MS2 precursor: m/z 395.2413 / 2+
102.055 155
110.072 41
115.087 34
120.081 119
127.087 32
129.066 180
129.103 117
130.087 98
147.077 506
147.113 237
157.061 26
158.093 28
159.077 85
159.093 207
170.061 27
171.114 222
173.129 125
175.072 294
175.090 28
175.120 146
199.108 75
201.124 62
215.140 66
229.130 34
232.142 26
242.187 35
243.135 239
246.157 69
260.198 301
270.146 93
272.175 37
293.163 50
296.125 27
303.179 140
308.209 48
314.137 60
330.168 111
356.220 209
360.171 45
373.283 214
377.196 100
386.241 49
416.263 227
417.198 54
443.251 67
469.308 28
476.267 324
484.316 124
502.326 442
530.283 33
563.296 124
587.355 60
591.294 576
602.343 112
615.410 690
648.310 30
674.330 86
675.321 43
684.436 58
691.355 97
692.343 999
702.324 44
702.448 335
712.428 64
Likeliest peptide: SSLEILK, 50%; SSIEILK, 50%
I/L variants: identical fragment masses.
Neutral mass: 788.468 Da
Identified fragments (best match): 102.055 Imm-E; 129.103 y1-H2O; 130.087 y1-NH3; 147.077 a2; 147.113 y1; 157.061 b2-H2O; 175.072 b2; 242.187 y2-H2O; 260.198 y2; 270.146 b3-H2O; 308.209 y5 2+; 330.168 int SLE; 356.220 int LEI; 373.283 y3; 417.198 b4; 443.251 int SLEI; 469.308 int LEIL; 484.316 y4-H2O; 502.326 y4; 530.283 b5; 615.410 y5; 684.436 y6-H2O; 702.448 y6

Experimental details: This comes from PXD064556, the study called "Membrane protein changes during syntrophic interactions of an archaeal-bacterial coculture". The study covers Nitratidesulfovibrio vulgaris str. Hildenborough and Methanococcus maripaludis S2. Proteins were proteolysed with trypsin. These are HCD spectra acquired on Orbitrap Exploris 480.